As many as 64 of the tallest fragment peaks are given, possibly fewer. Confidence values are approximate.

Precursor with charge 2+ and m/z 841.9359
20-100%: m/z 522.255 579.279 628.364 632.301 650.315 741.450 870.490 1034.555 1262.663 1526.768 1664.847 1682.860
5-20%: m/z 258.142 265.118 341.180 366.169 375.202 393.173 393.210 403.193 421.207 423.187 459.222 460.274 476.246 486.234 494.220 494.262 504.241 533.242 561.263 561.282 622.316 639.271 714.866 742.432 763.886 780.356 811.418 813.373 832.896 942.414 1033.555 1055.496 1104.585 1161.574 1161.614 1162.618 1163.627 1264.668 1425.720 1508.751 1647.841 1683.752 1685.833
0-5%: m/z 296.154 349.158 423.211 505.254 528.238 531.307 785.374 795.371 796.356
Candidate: GVTYTGAYELPAEIAK, probability 99%
Modifications: none
Chemical formula: C77H119N17O25
Theoretical neutral mass: 1681.8563 Da
Bond coverage: 11 of 15
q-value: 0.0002
Organism: Akkermansia muciniphila
Cleavage: one end was not made by the enzyme
Residues whose order the peaks leave open: G1-V2, E13-K16
Marked peaks:
mz,ion
258.142,b3+
265.118,TY internal
393.173,YTGA internal
393.210,a4+
403.193,b4-H2O+
421.207,b4+
423.187,TYTG internal
460.274,y4+
494.262,a5+
504.241,b5-H2O+
522.255,b5+
531.307,y5+
561.263,b6-H2O+
579.279,b6+
622.316,a7+
628.364,y6+
632.301,b7-H2O+
650.315,b7+
741.450,y7+
763.886,y14++
795.371,b8-H2O+
813.373,b8+
870.490,y8+
942.414,b9+
1033.555,y9+
1055.496,b10+
1104.585,y10+
1161.614,y11+
1162.618,y11+ M+1
1163.627,y11+ M+2
1262.663,y12+
1425.720,y13+
1508.751,y14-H2O+
1526.768,y14+
1682.860,p+

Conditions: Taxonomy: Akkermansia muciniphila ATCC BAA-835. Experimental condition: strain: ATCC BAA-835; treatment: monoculture; medium: BHI base medium; material: cell pellet; time: 24 h. Proteolytic enzyme: trypsin. Instrument used: timsTOF Pro.